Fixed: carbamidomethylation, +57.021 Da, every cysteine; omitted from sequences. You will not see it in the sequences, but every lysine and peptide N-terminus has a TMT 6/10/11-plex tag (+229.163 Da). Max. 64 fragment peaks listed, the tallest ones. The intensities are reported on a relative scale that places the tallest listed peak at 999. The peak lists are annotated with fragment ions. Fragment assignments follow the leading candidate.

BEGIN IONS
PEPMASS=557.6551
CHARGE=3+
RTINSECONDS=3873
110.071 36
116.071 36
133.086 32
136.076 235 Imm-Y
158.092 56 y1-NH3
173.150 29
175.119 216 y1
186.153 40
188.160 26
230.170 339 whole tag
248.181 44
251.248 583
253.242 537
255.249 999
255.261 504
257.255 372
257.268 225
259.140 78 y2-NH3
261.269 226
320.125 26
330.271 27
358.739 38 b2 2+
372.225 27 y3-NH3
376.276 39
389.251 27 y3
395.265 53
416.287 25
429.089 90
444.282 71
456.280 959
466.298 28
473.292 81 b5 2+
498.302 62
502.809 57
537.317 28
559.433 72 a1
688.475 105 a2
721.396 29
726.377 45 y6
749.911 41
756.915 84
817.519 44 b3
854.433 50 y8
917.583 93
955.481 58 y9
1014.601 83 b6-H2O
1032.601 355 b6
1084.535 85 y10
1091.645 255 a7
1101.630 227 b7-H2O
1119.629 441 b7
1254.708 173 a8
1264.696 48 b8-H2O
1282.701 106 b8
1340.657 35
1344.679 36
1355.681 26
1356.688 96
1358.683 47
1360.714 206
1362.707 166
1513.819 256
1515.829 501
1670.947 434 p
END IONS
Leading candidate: KETGASSYLTR 99%
Chemical formula: C67[13C]8H125N17[15N]2O23
Precursor mass error: +1.8 ppm
Share of listed intensity explained: 35%
Cleavages seen: 8 of 10
Precursor neutral mass: 1669.943 Da

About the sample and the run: Sampled organism(s): Cyprinodon variegatus. Sample conditions: run type: fraction series; material: liver; sex: male; TMT mix: 5 ethinyl estradiol 100 ng/L pools and 5 solvent control (DMSO) pools; time: 7 days exposure. The peptides result from digestion with trypsin. The measurements were made on LTQ Orbitrap Elite.